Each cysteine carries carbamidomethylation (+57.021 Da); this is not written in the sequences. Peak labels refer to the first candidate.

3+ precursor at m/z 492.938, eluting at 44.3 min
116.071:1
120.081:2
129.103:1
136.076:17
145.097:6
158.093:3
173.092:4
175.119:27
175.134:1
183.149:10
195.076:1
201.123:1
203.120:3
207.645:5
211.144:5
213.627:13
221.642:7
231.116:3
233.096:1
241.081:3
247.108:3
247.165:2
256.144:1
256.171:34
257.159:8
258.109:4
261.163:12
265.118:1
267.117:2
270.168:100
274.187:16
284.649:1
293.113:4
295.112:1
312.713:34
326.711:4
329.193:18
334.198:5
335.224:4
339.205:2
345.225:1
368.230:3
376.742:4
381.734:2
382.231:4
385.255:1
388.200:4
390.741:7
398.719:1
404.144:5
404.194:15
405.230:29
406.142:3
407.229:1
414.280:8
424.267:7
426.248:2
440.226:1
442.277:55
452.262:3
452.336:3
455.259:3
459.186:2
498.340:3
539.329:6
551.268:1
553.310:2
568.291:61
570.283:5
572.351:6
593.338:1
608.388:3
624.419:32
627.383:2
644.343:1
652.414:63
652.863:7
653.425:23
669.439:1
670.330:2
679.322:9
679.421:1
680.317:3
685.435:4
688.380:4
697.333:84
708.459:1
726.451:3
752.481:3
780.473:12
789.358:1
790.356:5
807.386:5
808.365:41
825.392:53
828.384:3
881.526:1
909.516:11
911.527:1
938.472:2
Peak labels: 175.119 = y1, 274.187 = y2, 405.230 = y3, 203.120 = y3^2, 568.291 = y4, 284.649 = y4^2, 697.333 = y5, 825.392 = y6, 938.472 = y7, 652.863 = y10^2, 688.380 = y11^2, 173.092 = b2, 329.193 = b3, 442.277 = b4, 221.642 = b4^2, 539.329 = b5, 270.168 = b5^2, 652.414 = b6, 326.711 = b6^2, 780.473 = b7, 390.741 = b7^2, 909.516 = b8, 455.259 = b8^2, 158.093 = y1-NH3, 257.159 = y2-NH3, 388.200 = y3-NH3, 551.268 = y4-NH3, 679.322 = y5-H2O, 807.386 = y6-H2O, 808.365 = y6-NH3, 404.194 = y6-H2O^2, 644.343 = y10-NH3^2, 424.267 = b4-H2O, 261.163 = b5-H2O^2, 381.734 = b7-H2O^2, 382.231 = b7-NH3^2, 145.097 = a2, 414.280 = a4, 624.419 = a6, 752.481 = a7, 881.526 = a8, 183.149 = int(LP-CO), 211.144 = int(LP), 231.116 = int(MV), 258.109 = int(QE), 265.118 = int(EY-CO), 267.117 = int(YM-CO), 293.113 = int(EY), 295.112 = int(YM), 339.205 = int(PIQ), 136.076 = imm(Y)
Putative IDs:
1. TARLPIQEYMVR (confidence 99%)
Modifications: none; Chemical formula: C65H109N19O18S; Monoisotopic mass: 1475.7919 Da; Intensity explained: 79%; Protein match: tRNA methyltransferase 10 homolog B (TRMT10B, Q6PF06); Organism: Homo sapiens

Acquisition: Sample origin: Homo sapiens. Protease: trypsin. The spectra were recorded with HCD fragmentation.